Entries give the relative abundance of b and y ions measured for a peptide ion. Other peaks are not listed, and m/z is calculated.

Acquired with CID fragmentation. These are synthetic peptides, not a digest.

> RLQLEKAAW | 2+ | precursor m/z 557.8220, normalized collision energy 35
205.097 249 y1
238.137 2 y4 2+
256.171 6 b4 2+
270.192 46 b2
276.134 212 y2
320.692 7 b5 2+
347.171 41 y3
359.200 14 y6 2+
384.740 84 b6 2+
398.251 200 b3
420.259 518 b7 2+
423.229 6 y7 2+
455.777 999 b8 2+
475.266 128 y4
511.335 273 b4
604.309 28 y5
640.378 602 b5
717.393 32 y6
768.473 483 b6
839.510 403 b7
845.452 6 y7
910.547 253 b8
958.536 14 y8

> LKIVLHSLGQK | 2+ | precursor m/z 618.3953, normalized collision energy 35
242.186 239 b2
275.171 15 y2
284.215 13 b5 2+
332.193 120 y3
335.188 16 y6 2+
355.270 230 b3
391.730 69 y7 2+
396.261 3 b7 2+
441.264 29 y8 2+
445.277 105 y4
454.339 281 b4
481.313 13 b9 2+
497.806 451 y9 2+
532.309 409 y5
545.343 150 b10 2+
561.853 283 y10 2+
567.423 271 b5
669.368 755 y6
704.482 287 b6
782.452 776 y7
791.514 77 b7
881.520 848 y8
904.598 136 b8
961.619 64 b9
994.604 999 y9
1089.678 150 b10
1122.699 11 y10

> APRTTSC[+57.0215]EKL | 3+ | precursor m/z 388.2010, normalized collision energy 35
132.102 41 y1
163.103 1 b3 2+
169.097 22 b2
195.123 3 y3 2+
213.627 7 b4 2+
260.197 29 y2
264.150 79 b5 2+
275.139 139 y4 2+
307.666 144 b6 2+
318.655 185 y5 2+
325.198 9 b3
369.179 19 y6 2+
387.682 2 b7 2+
389.239 1 y3
426.246 20 b4
452.203 30 b8 2+
497.753 204 y8 2+
516.251 109 b9 2+
527.294 110 b5
546.279 999 y9 2+
549.270 351 y4
614.326 59 b6
636.302 151 y5
737.350 4 y6
774.356 8 b7
838.398 1 y7
903.399 29 b8

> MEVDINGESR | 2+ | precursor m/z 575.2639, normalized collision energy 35
175.119 11 y1
261.090 450 b2
262.151 132 y2
338.175 6 y6 2+
360.159 215 b3
391.194 28 y3
395.688 8 y7 2+
445.222 92 y8 2+
448.215 184 y4
475.186 134 b4
509.744 51 y9 2+
562.258 559 y5
588.270 130 b5
675.342 197 y6
702.313 96 b6
759.334 78 b7
790.369 632 y7
888.377 57 b8
889.437 999 y8
975.409 16 b9
1018.480 74 y9

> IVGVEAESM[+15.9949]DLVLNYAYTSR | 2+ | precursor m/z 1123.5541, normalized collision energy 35
363.199 101 y3
369.250 18 b4
498.292 29 b5
526.262 251 y4
569.329 34 b6
597.299 327 y5
600.325 8 y10 2+
698.372 61 b7
731.356 21 y12 2+
760.362 329 y6
785.404 41 b8
839.393 16 y14 2+
874.405 638 y7
932.439 58 b9
939.433 40 y16 2+
987.489 999 y8
1017.478 145 y18 2+
1047.466 148 b10
1067.012 54 y19 2+
1086.558 339 y9
1160.550 171 b11
1199.642 85 y10
1259.619 385 b12
1314.669 119 y11
1372.703 158 b13
1461.704 73 y12
1486.746 77 b14
1548.736 211 y13
1649.809 118 b15
1677.779 72 y14
1720.846 94 b16
1748.816 112 y15
1877.859 33 y16
1883.910 56 b17
1984.957 28 b18

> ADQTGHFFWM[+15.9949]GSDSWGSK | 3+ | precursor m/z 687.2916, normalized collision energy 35
234.145 10 y2
239.126 4 y4 2+
291.166 35 y3
315.130 26 b3
340.156 1 y6 2+
379.167 4 b7 2+
383.672 6 y7 2+
412.183 15 y8 2+
416.178 34 b4
452.701 36 b8 2+
473.199 15 b5
477.246 97 y4
485.700 215 y9 2+
545.741 282 b9 2+
564.278 122 y5
578.740 518 y10 2+
610.258 361 b6
619.258 977 b10 2+
647.769 169 b11 2+
652.274 169 y11 2+
679.305 301 y6
691.285 2 b12 2+
725.808 67 y12 2+
748.799 75 b13 2+
757.326 38 b7
766.337 135 y7
794.338 43 y13 2+
822.849 127 y14 2+
823.358 999 y8
885.354 52 b15 2+
904.395 284 b8
913.865 18 b16 2+
957.381 39 b17 2+
970.393 203 y9
994.915 36 y17 2+
1090.474 141 b9
1156.473 37 y10
1303.541 6 y11
1381.563 1 b12

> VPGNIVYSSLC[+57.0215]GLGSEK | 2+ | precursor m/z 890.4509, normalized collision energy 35
254.150 2 b3
276.155 8 y2
363.187 32 y3
368.193 63 b4
420.209 126 y4
432.218 2 y8 2+
475.734 5 y9 2+
481.277 236 b5
519.250 4 y10 2+
533.293 33 y5
580.345 96 b6
590.314 151 y6
650.316 15 y12 2+
743.409 77 b7
750.345 225 y7
792.390 9 y15 2+
830.441 20 b8
840.917 645 y16 2+
863.429 128 y8
917.473 9 b9
950.461 248 y9
1030.557 49 b10
1037.493 600 y10
1190.587 35 b11
1200.557 999 y11
1247.609 22 b12
1299.625 765 y12
1360.693 59 b13
1412.709 101 y13
1417.714 14 b14
1504.746 7 b15
1526.752 24 y14
1583.773 96 y15
1633.789 22 b16
1680.826 6 y16

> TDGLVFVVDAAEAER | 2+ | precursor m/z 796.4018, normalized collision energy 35
274.103 50 b3
304.162 25 y2
375.199 77 y3
381.175 1 y7 2+
387.187 81 b4
480.243 1 y9 2+
486.256 208 b5
504.241 203 y4
553.777 3 y10 2+
575.278 148 y5
603.312 12 y11 2+
633.324 124 b6
646.315 150 y6
688.364 17 y13 2+
732.393 271 b7
745.878 4 y14 2+
761.342 428 y7
831.461 155 b8
860.411 614 y8
946.488 82 b9
959.479 389 y9
1017.525 87 b10
1088.562 150 b11
1106.548 999 y10
1205.616 265 y11
1217.605 69 b12
1288.642 36 b13
1318.700 5 y12
1375.722 10 y13
1417.685 44 b14
1490.749 1 y14

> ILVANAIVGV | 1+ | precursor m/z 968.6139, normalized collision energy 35
326.244 9 b3
387.260 2 y4
397.281 38 b4
458.297 4 y5
511.324 50 b5
572.340 28 y6
582.361 271 b6
643.377 39 y7
695.445 602 b7
742.446 34 y8
794.513 999 b8
851.535 372 b9
855.530 2 y9

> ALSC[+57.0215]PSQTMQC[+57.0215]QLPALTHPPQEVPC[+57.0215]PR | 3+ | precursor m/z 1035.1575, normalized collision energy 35
379.187 12 y6 2+
432.191 27 b4
432.202 27 y3
443.216 1 y7 2+
529.244 45 b5
529.255 45 y4
540.269 58 y9 2+
608.798 15 y10 2+
616.276 26 b6
628.324 47 y5
659.322 32 y11 2+
715.864 40 y12 2+
744.334 32 b7
751.383 21 y13 2+
757.366 16 y6
799.909 387 y14 2+
845.382 42 b8
856.451 84 y15 2+
920.480 70 y16 2+
976.423 79 b9
982.477 98 y8
1000.496 117 y17 2+
1012.971 121 b18 2+
1061.498 22 b19 2+
1064.525 88 y18 2+
1079.530 144 y9
1104.481 37 b10
1110.024 19 b20 2+
1130.045 156 y19 2+
1180.569 302 y20 2+
1216.589 44 y10
1238.574 51 b22 2+
1244.598 83 y21 2+
1264.512 7 b11
1288.109 118 b23 2+
1288.114 118 y22 2+
1317.637 26 y11
1336.635 999 b24 2+
1336.641 999 y23 2+
1392.570 25 b12
1416.650 66 b25 2+
1416.656 66 y24 2+
1430.721 17 y12
1460.172 65 y25 2+
1465.177 13 b26 2+
1501.758 12 y13
1505.655 63 b13
1516.714 4 y26 2+
1598.811 28 y14
1602.707 2 b14
1673.744 4 b15
1711.895 5 y15
1786.828 7 b16
1887.876 2 b17
1999.984 3 y17

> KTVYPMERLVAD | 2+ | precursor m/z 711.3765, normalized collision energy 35
205.082 3 y2
230.150 22 b2
304.150 3 y3
329.218 23 b3
417.213 5 y7 2+
417.234 5 y4
425.212 1 b7 2+
465.739 36 y8 2+
492.282 156 b4
503.263 18 b8 2+
547.271 40 y9 2+
559.805 51 b9 2+
573.336 56 y5
589.334 6 b5
609.339 382 b10 2+
644.858 365 b11 2+
647.329 12 y11 2+
702.378 431 y6
720.375 2 b6
833.419 29 y7
849.417 35 b7
930.471 999 y8
1005.519 12 b8
1093.535 332 y9
1118.603 13 b9
1192.603 211 y10
1217.671 15 b10
1288.708 1 b11
1293.651 268 y11

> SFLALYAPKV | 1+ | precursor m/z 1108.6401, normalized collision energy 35
343.234 330 y3
348.192 158 b3
414.271 440 y4
419.229 248 b4
532.313 369 b5
577.334 517 y5
690.419 267 y6
695.376 574 b6
761.456 251 y7
766.413 999 b7
863.466 71 b8
874.540 203 y8
991.561 259 b9
1021.608 33 y9